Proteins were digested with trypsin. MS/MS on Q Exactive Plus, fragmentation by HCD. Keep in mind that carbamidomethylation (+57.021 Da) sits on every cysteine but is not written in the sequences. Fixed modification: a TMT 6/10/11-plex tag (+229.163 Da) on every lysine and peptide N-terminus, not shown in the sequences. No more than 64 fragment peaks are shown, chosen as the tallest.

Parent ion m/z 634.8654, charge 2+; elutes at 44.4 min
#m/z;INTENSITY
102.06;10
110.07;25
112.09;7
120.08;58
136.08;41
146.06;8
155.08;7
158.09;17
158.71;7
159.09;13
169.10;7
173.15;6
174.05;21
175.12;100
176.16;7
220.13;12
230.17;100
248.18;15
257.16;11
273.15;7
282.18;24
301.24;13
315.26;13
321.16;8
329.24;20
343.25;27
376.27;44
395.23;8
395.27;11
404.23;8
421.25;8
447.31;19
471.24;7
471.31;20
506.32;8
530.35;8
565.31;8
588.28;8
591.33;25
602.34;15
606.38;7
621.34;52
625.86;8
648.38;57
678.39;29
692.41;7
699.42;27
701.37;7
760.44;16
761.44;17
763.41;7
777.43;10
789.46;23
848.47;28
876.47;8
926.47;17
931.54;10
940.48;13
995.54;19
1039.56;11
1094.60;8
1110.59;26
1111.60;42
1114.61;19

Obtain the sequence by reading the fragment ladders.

Precursor: m/z 634.8654; charge: 2+; neutral mass: 1267.716 Da.

Series: y; read from: C-terminus; start: water plus a proton (19.018):
y1 175.12: +156.10 = R
y3 421.25: +246.13 = maybe F + V; order not shown
y? 648.38: +227.13 = maybe A + R, or L/I + N, or Q + V; order not shown
y? 763.41: +115.03 = D
y? 926.47: +163.06 = Y
Spacing between the final y ion and MH+: 342.25 = L/I with the terminal +229.16

Reading the b ions from the N-terminus, with a proton (1.007) as the start:
b1 343.25: +342.24 = L/I with the terminal +229.16
b2 506.32: +163.07 = Y
b3 621.34: +115.02 = D
b? 777.43: +156.09 = maybe R, or G + V; order not shown
b? 848.47: +71.04 = A
b? 995.54: +147.07 = F
b? 1094.60: +99.06 = V
Taking water and the last b ion from MH+ leaves 156.11 = R

That gives LYD[156.09]AFVR; these steps do not settle the rest. L is written for L/I.

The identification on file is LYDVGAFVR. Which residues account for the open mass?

The gap of 156.09 is VG, calculated 156.090.
The peptide's calculated mass is 1267.713 Da.

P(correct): 0.99
Fragment assignments:
175.12,y1
421.25,y3
648.38,y6
763.41,y7
926.47,y8
343.25,b1
506.32,b2
621.34,b3
777.43,b5
848.47,b6
995.54,b7
1094.60,b8
158.09,y1-NH3
257.16,y2-NH3
404.23,y3-NH3
315.26,a1
625.86,p-H2O++
112.09,R-NH3 immonium
120.08,F immonium
136.08,Y immonium
230.17,intact tag
Looks chimeric with: AGLIDASGNSPTGIFVR [z=3] - b3 471.31, y6 692.41, b5 699.42, y7 789.46